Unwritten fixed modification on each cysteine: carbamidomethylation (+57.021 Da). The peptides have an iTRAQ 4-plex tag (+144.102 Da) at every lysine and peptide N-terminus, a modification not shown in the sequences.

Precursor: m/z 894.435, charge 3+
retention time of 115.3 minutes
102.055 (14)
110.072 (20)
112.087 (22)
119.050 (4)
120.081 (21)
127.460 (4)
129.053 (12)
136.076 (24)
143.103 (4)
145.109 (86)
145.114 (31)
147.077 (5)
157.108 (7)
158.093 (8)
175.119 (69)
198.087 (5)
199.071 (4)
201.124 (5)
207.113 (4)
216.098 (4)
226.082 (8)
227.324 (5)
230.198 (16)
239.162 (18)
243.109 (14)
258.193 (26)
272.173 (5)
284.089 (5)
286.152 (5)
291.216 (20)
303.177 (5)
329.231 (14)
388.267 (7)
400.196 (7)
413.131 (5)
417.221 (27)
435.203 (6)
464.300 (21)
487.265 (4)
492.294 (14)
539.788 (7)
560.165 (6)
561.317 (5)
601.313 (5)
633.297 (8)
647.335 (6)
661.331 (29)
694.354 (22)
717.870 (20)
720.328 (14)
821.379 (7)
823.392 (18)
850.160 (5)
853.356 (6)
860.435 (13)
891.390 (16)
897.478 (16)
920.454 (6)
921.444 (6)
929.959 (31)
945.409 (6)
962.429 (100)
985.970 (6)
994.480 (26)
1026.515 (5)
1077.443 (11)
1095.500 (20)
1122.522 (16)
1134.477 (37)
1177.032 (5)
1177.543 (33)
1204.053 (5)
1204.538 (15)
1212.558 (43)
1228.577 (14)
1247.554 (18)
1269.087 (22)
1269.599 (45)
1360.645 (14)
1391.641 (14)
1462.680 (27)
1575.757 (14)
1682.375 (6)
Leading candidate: IAYSDEVRNELLGDAGNSSENQR, probability 0.99
PTMs: only the fixed ones | Calculated mass: 2680.2810 Da | Matched intensity: 64% | Neutral mass: 2680.283 Da
Ions assigned: y9 962.429, intact tag 145.109, y1 175.119, y22 2+ 1212.558, y11 1134.477, y17 2+ 929.959, b10 2+ 661.331, y3 417.221, y18 2+ 994.480, b1 258.193, imm Y 136.076, b5 694.354, imm R-NH3 112.087, a3 464.300, y20 2+ 1095.500, b11 2+ 717.870, b6 823.392, y12 1247.554, a1 230.198, y8 891.390, y6 720.328, b2 329.231, y13 1360.645, imm E 102.055, b3 492.294, internal-NQ 243.109, b14 2+ 860.435, y10 1077.443, y5 633.297, y1-NH3 158.093, b8 2+ 539.788, y3-NH3 400.196, y1-H2O 157.108, y17-NH3 2+ 921.444, y18-NH3 2+ 985.970, y9-NH3 945.409, y21 2+ 1177.032, y22-NH3 2+ 1204.053, b4-H2O 561.317, y2 303.177, y2-NH3 286.152

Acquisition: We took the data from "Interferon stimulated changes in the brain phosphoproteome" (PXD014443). The specimen is from Mus musculus. The sample: material: primary astrocytes; extract: singly phosphorylated peptides; fraction: 2. The protein sample was treated with trypsin for digestion. Acquisition instrument: Q Exactive.